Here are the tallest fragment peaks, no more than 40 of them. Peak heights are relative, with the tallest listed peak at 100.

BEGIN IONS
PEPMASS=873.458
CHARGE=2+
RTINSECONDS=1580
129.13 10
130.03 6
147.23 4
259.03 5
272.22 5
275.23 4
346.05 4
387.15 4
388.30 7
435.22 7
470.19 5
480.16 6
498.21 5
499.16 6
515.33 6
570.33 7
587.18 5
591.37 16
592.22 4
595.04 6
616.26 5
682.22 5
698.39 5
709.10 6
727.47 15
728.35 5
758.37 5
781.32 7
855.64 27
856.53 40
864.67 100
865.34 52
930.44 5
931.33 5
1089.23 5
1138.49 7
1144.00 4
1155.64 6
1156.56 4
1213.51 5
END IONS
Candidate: QYSHALVAGIDRYPR, 90%
Elemental formula: C78H120N24O22 | Share of listed intensity explained: 56% | Bond coverage: 4 of 14 | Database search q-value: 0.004 | Neutral mass: 1744.901 Da | Residues whose order the peaks leave open: Q1-A5, L6-D11, P14-R15
Fragment annotation: y2 (272.22), y3 (435.22), y4 (591.37), b5 (587.18), b11 (1155.64), y8-NH3 (930.44), b2-NH3 (275.23), b4-H2O (498.21), b4-NH3 (499.16), b5-NH3 (570.33), b6-H2O (682.22), b7-H2O (781.32), b11-NH3 (1138.49), precursor-H2O++ (864.67), precursor-NH3++ (865.34), y4 M+1 (592.22), b11 M+1 (1156.56)

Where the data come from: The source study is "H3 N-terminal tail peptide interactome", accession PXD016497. organism=Xenopus laevis. Sample details: material: egg extract; extract: biotinylated H3.3 N-terminal tail peptide pull-down, streptavidin beads. Digestion of the proteins employed trypsin. How were the spectra acquired? On Orbitrap Fusion, using HCD. MS2 resolution: low (0.5 m/z tolerance).